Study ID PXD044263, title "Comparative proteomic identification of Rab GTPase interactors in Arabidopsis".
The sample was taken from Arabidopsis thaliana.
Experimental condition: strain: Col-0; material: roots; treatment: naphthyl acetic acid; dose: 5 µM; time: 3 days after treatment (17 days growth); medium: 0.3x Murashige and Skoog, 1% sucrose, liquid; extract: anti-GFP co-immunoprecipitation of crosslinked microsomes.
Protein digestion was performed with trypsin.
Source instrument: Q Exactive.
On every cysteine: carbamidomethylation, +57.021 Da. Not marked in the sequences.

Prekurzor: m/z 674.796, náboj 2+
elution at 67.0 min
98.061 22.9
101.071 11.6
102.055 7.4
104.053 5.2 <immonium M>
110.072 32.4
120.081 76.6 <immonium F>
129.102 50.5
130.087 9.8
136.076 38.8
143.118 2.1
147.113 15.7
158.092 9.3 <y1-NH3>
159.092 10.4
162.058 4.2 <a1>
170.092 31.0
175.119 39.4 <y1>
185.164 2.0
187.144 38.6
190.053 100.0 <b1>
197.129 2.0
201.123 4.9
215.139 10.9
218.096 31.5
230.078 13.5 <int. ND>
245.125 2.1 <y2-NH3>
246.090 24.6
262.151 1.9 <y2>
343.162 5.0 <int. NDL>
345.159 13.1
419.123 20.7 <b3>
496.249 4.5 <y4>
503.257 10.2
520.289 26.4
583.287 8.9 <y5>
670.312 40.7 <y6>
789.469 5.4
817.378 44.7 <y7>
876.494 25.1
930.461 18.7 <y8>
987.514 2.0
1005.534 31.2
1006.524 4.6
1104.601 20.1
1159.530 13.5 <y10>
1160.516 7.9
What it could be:
#1 [+42.0106]-M[+15.9949]NDLFSSSFSR [99%]
PTMs: acetylation on the N-terminus and oxidation on M1
Molecular formula: C57H85N15O21S
Theoretical neutral mass: 1347.5765 Da
Share of listed intensity explained: 45%
Protein: Syntaxin-121 (SYP121, Q9ZSD4)
Species: Arabidopsis thaliana
Order not fixed by the main ion series: N2-D3, S8-F9
Apparently also in the isolation window: NMVESLGVPTFR [z=2] - b2 = 246.090, b3 = 345.159, y4 = 520.289, y8 = 876.494, y9 = 1005.534, y10 = 1104.601